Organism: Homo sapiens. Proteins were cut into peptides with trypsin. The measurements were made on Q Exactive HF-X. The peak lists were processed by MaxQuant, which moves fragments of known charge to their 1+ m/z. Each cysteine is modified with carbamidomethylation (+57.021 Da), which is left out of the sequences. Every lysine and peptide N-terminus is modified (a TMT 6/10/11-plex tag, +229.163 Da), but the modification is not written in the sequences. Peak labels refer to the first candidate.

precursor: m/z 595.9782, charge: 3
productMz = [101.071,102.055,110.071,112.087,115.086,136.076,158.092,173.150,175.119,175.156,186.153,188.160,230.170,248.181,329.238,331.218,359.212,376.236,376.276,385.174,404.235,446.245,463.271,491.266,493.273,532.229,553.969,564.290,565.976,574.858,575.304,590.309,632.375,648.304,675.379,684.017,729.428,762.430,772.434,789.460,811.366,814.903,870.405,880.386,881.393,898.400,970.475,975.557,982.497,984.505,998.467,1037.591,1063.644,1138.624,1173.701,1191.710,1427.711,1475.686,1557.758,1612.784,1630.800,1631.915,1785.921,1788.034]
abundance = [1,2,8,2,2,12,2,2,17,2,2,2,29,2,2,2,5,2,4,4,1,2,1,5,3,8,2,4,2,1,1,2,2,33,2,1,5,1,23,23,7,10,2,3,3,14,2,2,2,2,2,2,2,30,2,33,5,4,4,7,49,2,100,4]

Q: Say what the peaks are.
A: [(175.119, "y1"), (789.460, "y4"), (975.557, "y6"), (1138.624, "y7"), (1427.711, "y10"), (359.212, "b1"), (446.245, "b2"), (648.304, "b4"), (811.366, "b5"), (898.400, "b6"), (158.092, "y1-NH3"), (675.379, "y3-NH3"), (772.434, "y4-NH3"), (880.386, "b6-H2O"), (331.218, "a1"), (870.405, "a6"), (1785.921, "precursor"), (102.055, "immonium E"), (112.087, "immonium R-NH3"), (136.076, "immonium Y"), (230.170, "intact tag")]

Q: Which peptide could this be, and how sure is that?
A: ESSDYSVPCKR [very strong, 99%]

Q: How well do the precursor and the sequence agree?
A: The m/z calculates to 595.9784, so the error is -0.3 ppm.

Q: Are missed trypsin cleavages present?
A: Missed after K10; count 1.